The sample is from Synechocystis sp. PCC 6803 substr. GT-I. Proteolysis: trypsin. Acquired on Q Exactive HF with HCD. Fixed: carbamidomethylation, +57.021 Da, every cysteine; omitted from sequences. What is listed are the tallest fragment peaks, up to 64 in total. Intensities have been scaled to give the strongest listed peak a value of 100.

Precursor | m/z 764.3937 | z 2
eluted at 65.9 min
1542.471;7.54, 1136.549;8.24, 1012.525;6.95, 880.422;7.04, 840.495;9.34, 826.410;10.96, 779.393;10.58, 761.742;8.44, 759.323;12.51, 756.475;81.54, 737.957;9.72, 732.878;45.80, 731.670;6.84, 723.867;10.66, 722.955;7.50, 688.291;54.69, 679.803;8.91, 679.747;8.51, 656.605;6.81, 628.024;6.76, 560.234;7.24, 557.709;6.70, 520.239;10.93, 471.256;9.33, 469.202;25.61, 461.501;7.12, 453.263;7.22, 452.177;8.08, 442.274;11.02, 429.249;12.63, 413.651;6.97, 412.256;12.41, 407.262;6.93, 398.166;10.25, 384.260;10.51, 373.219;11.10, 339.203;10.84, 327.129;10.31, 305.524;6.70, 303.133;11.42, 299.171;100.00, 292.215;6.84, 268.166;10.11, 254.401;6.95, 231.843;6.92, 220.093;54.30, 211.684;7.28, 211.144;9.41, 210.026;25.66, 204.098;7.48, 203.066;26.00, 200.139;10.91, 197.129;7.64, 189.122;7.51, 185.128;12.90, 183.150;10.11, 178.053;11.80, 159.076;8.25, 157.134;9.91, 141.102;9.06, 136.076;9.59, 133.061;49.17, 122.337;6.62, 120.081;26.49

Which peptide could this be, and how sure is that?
{"ALNLPLFAPDNAASN": "very strong"}

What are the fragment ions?
133.061: y_1, 220.093: y_2, 688.291: y_7, 759.323: y_8, 185.128: b_2, 299.171: b_3, 412.256: b_4, 840.495: b_8, 203.066: y_2-NH3, 157.134: a_2, 384.260: a_4, 327.129: internal PDN, 398.166: internal APDN, 429.249: internal PLFA, 469.202: internal PDNAA, 120.081: imm. F